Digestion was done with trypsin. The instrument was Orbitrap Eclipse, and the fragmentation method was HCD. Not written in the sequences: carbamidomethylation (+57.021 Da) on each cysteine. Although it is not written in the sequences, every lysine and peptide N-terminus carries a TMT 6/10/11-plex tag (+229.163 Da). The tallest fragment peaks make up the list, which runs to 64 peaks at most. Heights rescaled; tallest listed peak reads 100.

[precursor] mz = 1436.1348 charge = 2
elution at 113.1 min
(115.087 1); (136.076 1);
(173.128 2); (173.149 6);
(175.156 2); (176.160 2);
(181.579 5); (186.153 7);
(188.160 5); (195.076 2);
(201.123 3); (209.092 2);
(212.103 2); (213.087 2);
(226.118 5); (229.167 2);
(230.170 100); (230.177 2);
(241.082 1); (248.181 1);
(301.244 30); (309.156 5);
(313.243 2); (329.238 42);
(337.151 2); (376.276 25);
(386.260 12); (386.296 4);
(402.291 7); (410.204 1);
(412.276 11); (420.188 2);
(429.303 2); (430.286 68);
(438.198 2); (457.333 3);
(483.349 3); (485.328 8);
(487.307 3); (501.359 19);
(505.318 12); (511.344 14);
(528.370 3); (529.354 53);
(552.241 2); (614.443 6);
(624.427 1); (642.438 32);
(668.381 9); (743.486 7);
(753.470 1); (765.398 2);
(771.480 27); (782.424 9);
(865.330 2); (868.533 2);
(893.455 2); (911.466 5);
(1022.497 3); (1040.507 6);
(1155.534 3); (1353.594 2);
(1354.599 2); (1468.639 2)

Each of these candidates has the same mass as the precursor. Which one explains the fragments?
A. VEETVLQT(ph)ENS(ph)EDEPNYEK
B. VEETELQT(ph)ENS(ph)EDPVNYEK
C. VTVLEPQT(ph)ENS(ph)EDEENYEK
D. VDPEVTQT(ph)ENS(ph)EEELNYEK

C, sequence VTVLEPQT(ph)ENS(ph)EDEENYEK. The counts of b and y ions that match are 5 for A, 5 for B, 13 for C and 5 for D.

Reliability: near certain
Labelled peaks:
* 136.076 = immonium Y
* 173.128 = internal TV-CO
* 201.123 = internal TV
* 226.118 = internal PQ
* 230.170 = whole tag
* 301.244 = a(1)
* 329.238 = b(1)
* 376.276 = y(1)
* 402.291 = a(2)
* 412.276 = b(2)-H2O
* 430.286 = b(2)
* 487.307 = y(2)-H2O
* 501.359 = a(3)
* 505.318 = y(2)
* 511.344 = b(3)-H2O
* 529.354 = b(3)
* 614.443 = a(4)
* 624.427 = b(4)-H2O
* 642.438 = b(4)
* 668.381 = y(3)
* 743.486 = a(5)
* 753.470 = b(5)-H2O
* 765.398 = y(4)-NH3
* 771.480 = b(5)
* 782.424 = y(4)
* 868.533 = b(6)
* 893.455 = y(5)-H2O
* 911.466 = y(5)
* 1022.497 = y(6)-H2O
* 1040.507 = y(6)
* 1155.534 = y(7)
* 1353.594 = y(9)-H3PO4
* 1354.599 = y(9)-H3PO4 M+1